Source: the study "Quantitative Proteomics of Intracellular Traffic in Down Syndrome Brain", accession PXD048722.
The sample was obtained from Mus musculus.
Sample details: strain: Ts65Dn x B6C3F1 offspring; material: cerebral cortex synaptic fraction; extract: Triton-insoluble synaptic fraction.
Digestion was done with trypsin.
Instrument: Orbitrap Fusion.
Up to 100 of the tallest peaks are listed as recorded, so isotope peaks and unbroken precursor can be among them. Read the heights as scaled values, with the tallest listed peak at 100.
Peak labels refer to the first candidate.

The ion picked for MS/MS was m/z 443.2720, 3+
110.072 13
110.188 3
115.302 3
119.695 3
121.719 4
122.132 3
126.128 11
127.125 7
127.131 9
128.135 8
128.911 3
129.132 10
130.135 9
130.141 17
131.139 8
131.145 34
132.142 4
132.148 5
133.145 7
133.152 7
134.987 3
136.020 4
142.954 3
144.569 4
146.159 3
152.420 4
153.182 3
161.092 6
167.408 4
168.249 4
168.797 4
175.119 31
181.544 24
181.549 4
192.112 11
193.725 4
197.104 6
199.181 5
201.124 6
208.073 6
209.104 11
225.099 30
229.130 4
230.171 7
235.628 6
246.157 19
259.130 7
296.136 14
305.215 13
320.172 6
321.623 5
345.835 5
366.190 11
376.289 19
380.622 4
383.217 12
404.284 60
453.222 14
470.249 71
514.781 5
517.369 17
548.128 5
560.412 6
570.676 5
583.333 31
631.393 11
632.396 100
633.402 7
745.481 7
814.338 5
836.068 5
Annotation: 110.072 is imm. H | 126.128 is reporter ion | 127.125 is reporter ion | 127.131 is reporter ion | 128.135 is reporter ion | 129.132 is reporter ion | 130.135 is reporter ion | 130.141 is reporter ion | 131.139 is reporter ion | 131.145 is reporter ion | 132.142 is reporter ion | 132.148 is reporter ion | 133.145 is reporter ion | 133.152 is reporter ion | 175.119 is y1 | 192.112 is y3++ | 197.104 is internal SH-CO | 201.124 is internal IS | 209.104 is internal HA | 225.099 is internal SH | 229.130 is y2-NH3 | 235.628 is y4++ | 246.157 is y2 | 296.136 is internal SHA | 305.215 is cleaved tag | 366.190 is y3-NH3 | 376.289 is a1 | 383.217 is y3 | 404.284 is b1 | 453.222 is y4-NH3 | 470.249 is y4 | 517.369 is b2 | 583.333 is y5 | 632.396 is b3 | 633.402 is b3 M+1 | 745.481 is b4
Call: [TMTpro]-VLDIISHAR
Estimated confidence: 99%
Modifications: a TMTpro tag on the N-terminus | Formula: C53[13C]7H103N15[15N]2O16 | Theoretical neutral mass: 1326.7944 Da | Error: -0.2 ppm | Share of listed intensity explained: 78% | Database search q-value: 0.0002 | From protein: Large ribosomal subunit protein mL37 (Mrpl37, Q921S7) | Protein positions: 154-162 | Species: Mus musculus | Neutral mass: 1326.794 Da | Order not shown by the fragments: none